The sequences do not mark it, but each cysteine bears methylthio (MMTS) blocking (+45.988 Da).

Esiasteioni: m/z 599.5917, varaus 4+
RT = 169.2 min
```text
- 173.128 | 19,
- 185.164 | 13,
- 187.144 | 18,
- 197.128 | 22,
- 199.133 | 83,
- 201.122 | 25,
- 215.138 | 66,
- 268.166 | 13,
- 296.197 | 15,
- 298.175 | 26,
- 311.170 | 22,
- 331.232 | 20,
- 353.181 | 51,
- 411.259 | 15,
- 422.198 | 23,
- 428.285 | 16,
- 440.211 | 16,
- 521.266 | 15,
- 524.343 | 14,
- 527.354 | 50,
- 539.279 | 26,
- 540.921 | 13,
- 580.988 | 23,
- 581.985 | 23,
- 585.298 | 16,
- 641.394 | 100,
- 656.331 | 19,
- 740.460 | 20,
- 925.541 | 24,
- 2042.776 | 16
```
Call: EIQSVASETLISIVNAVNPVAIK
How sure: 0.60
Runners-up: something unlisted (0.40)
Measured neutral mass: 2394.338 Da
Assignments: y3 at 331.232, y5 at 527.354, y6 at 641.394, y7 at 740.460, y9 at 925.541, b3-H2O at 353.181, b4-H2O at 440.211, b5-H2O at 539.279, a2 at 215.138, internal-IS-CO at 173.128, internal-PV at 197.128, internal-IS at 201.122, internal-PVA at 268.166, internal-VNP at 311.170

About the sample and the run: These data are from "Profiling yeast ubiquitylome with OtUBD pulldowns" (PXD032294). The sample derives from Saccharomyces cerevisiae. Experimental condition: material: whole cell lysate, affinity pulldown eluate; medium: YPD; time: mid-exponential phase. Protease: trypsin. Data acquired on Q Exactive.